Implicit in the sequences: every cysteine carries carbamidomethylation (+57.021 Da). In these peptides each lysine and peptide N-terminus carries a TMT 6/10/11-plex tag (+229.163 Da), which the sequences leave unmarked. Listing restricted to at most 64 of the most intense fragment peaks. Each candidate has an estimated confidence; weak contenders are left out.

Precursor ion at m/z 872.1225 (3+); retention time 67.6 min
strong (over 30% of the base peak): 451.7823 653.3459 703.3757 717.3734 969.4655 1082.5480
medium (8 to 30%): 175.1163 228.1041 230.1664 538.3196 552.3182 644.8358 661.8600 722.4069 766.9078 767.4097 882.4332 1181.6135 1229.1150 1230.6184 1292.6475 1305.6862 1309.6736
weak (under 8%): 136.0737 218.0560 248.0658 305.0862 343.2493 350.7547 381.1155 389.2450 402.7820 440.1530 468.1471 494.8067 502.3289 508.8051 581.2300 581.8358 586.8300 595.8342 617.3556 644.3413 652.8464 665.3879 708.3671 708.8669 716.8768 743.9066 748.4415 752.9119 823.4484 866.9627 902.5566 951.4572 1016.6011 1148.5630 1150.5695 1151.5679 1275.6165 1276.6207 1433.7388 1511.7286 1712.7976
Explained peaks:
mz,ion
175.1163,y1
389.2450,y3
502.3289,y4
665.3879,y5
722.4069,y6
882.4332,y7
969.4655,y8
1082.5480,y9
1181.6135,y10
1309.6736,y11
1511.7286,y13
1712.7976,y15
343.2493,b1
350.7547,b2²⁺
902.5566,b4
451.7823,b4²⁺
1016.6011,b5
508.8051,b5²⁺
552.3182,b6²⁺
595.8342,b7²⁺
1305.6862,b8
653.3459,b8²⁺
1433.7388,b9
717.3734,b9²⁺
766.9078,b10²⁺
823.4484,b11²⁺
866.9627,b12²⁺
951.4572,y8-H2O
1292.6475,y11-NH3
586.8300,b7-H2O²⁺
644.3413,b8-H2O²⁺
644.8358,b8-NH3²⁺
708.3671,b9-H2O²⁺
708.8669,b9-NH3²⁺
218.0560,internal-CG
248.0658,internal-SC
305.0862,internal-SCG
381.1155,internal-CGY
468.1471,internal-SCGY
136.0737,immonium Y
230.1664,intact tag
767.4097,b10²⁺+i
Shortlist:
1) LKSDNSSDQVISCGYITLR (high, 99%)
Modified residues: only the fixed ones
Elemental formula: C106[13C]8H190N28[15N]2O37S
Backbone bonds with an ion: 16 of 18
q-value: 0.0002
Residues the ladder does not order: S3-D4, T17-L18

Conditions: The sample under study is from Mus musculus. Experimental condition: run type: fraction series; material: striatum; mixed conditions: vehicle + L-dopa and sitagliptin + L-dopa; fraction: fraction 11. The proteins had been digested by trypsin. Instrument = Orbitrap Exploris 240; fragmentation = HCD.